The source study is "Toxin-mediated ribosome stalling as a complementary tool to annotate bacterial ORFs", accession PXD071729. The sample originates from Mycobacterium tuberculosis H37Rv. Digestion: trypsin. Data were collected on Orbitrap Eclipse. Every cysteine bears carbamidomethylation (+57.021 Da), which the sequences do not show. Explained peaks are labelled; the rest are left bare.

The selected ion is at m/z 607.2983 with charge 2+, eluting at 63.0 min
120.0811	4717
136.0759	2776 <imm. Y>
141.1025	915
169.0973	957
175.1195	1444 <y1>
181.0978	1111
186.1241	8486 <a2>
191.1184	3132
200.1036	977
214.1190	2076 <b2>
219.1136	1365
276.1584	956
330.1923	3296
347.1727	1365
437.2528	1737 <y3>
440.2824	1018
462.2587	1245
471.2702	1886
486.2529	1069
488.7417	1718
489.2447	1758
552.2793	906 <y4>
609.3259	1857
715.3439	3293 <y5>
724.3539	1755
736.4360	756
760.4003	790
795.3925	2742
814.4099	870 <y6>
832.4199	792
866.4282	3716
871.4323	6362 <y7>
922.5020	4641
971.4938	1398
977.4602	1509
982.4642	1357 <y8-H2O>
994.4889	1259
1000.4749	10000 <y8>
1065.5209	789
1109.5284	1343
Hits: {"NVEGVYDVYR": "99%"}
Mods: none | Elemental formula: C54H80N14O18 | Error: +3.7 ppm | Organism: Mycobacterium tuberculosis | Observed mass: 1212.582 Da | Residues whose order the peaks leave open: N1-V2, V8-Y9
Probably mixed in: FAQAADFSVEK, 2+, precursor 606.80. Ions: 219.1136 is b2; 276.1584 is y2; 347.1727 is b3; 462.2587 is y4; 489.2447 is b5; 609.3259 is y5; 724.3539 is y6; 795.3925 is y7; 866.4282 is y8; 994.4889 is y9; 1065.5209 is y10